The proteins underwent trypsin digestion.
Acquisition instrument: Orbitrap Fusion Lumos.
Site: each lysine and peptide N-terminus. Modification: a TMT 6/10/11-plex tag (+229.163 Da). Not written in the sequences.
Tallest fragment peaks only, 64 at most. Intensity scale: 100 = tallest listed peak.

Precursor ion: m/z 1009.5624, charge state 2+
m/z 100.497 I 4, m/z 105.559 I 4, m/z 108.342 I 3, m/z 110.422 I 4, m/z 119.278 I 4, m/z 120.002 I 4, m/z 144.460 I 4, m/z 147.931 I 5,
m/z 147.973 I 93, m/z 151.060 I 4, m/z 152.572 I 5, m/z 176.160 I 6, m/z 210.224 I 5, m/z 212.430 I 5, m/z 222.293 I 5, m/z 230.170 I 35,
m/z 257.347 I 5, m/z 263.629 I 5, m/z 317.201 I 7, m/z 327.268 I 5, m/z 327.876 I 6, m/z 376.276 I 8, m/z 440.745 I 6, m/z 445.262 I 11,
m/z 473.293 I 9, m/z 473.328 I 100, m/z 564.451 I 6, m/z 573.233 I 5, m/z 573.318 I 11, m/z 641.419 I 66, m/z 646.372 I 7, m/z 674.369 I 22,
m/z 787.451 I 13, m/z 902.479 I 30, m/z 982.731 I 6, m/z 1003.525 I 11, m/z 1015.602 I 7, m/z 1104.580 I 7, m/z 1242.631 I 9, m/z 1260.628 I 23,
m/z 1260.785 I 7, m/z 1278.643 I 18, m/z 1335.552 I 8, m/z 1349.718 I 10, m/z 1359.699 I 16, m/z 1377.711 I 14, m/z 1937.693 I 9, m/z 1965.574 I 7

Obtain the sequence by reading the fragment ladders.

Precursor m/z 1009.5624, charge 2+, neutral mass 2017.110 Da.

y-ion ladder, read starting at the C-terminus, from H2O plus a proton (19.018):
y1 376.276: +357.258 = K(+229.16)
y2 473.328: +97.052 = P
y4 641.419: +168.091 = tentatively A + P, order unknown
y? 1015.602: +374.183 = an unread stretch
From the end of the y ladder to the whole peptide (MH+): 1002.52 = an unread stretch

b series, N-terminal residue first, counted from a proton (1.007):
b1 317.201: +316.194 = S with the terminal +229.16
b2 445.262: +128.061 = Q
b3 573.318: +128.056 = Q
b4 674.369: +101.051 = T
b5 787.451: +113.082 = L/I
b6 902.479: +115.028 = D
b7 1003.525: +101.046 = T
b8 1104.580: +101.055 = T
b10 1278.643: +174.063 = tentatively A + C, or S + S, order unknown
b11 1377.711: +99.068 = V

So far the sequence reads SQQTLDTT<gap 174.063>V<gap 168.091>PK, with masses in place of the unread parts. L is written for L/I.

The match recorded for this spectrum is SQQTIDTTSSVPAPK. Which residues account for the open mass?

174.063 = SS (calculated 174.064)
168.091 = PA (calculated 168.090)
Peptide mass: 2017.110 Da (calculated).

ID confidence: secure, 99%
Ion assignments: 376.276 y(1)+ | 473.328 y(2)+ | 641.419 y(4)+ | 1015.602 y(8)+ | 317.201 b(1)+ | 445.262 b(2)+ | 573.318 b(3)+ | 674.369 b(4)+ | 787.451 b(5)+ | 902.479 b(6)+ | 1003.525 b(7)+ | 1104.580 b(8)+ | 1278.643 b(10)+ | 1377.711 b(11)+ | 1260.628 b(10)-H2O+ | 1359.699 b(11)-H2O+ | 646.372 a(4)+ | 1349.718 a(11)+ | 230.170 whole tag